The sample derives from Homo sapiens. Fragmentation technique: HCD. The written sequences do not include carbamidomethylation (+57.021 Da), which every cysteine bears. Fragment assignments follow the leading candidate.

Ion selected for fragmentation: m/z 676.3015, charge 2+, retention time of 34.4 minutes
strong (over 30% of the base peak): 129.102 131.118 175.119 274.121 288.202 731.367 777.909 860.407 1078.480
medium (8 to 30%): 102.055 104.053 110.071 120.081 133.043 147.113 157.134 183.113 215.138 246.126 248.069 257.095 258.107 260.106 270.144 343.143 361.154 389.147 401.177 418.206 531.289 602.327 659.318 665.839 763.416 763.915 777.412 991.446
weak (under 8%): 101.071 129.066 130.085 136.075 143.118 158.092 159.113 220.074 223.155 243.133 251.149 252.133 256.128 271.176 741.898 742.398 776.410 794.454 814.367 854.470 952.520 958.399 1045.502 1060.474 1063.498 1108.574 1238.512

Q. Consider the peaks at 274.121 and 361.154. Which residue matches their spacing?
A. The residue matching the gap of 87.033 is serine (S), residue mass 87.032.

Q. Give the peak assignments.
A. y1 +R at 175.119, y3 +NE at 418.206, y4 +I at 531.289, y5 +A at 602.327, y6 +E at 731.367, y7 +E at 860.407, y8 +M at 991.446, y9 +S at 1078.480, y10 +C at 1238.512, b2 +LC at 274.121, b3 +S at 361.154, y1-NH3 at 158.092, y3-NH3 at 401.177, y9-H2O at 1060.474, b3-H2O at 343.143, a2 at 246.126, imm. E at 102.055, imm. M at 104.053, imm. C(cam) at 133.043

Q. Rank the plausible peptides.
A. LCSMEEAINER [confident, 99%]

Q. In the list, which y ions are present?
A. y1, y3, y4, y5, y6, y7, y8, y9 and y10.